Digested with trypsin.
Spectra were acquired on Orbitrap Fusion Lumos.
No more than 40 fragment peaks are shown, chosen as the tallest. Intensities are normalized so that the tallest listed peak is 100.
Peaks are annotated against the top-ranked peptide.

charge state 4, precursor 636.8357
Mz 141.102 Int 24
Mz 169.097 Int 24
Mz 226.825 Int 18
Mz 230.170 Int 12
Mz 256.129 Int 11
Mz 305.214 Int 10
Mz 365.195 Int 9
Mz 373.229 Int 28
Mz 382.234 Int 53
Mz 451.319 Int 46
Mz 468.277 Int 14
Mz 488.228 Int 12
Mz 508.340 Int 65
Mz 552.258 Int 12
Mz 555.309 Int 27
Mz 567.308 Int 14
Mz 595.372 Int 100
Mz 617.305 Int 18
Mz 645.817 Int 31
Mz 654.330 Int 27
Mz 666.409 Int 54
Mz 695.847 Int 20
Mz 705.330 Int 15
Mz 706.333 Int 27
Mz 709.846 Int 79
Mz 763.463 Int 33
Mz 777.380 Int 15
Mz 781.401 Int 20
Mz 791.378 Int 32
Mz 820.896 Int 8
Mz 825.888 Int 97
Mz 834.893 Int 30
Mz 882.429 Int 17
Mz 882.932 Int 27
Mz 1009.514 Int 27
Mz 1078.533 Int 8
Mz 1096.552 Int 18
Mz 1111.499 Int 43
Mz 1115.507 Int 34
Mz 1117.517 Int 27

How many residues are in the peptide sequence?
Peptide length = 18 residues.

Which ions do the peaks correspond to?
451.319: y1 +K(tmtpro)
508.340: y2 +G
595.372: y3 +S
666.409: y4 +A
763.463: y5 +P
382.234: y5^2
468.277: b1 +(tmtpro)-Y
555.309: b2 +S
781.401: b4 +PE
1009.514: b6 +LD
1096.552: b7 +S
617.305: b8^2 +H
645.817: b9^2 +G
709.846: b10^2 +Q
791.378: b11^2 +Y
834.893: b12^2 +S
373.229: y5-18^2
1078.533: b7-18
825.888: b12-18^2
882.429: b13-18^2
141.102: internal PA-28
169.097: internal PA
256.129: internal PAS
305.214: whole tag
882.932: b13-18^2 M+1

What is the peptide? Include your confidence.
(tmtpro)-YSPELDSHGQYSLPASGK(tmtpro)
Assignment confidence: very high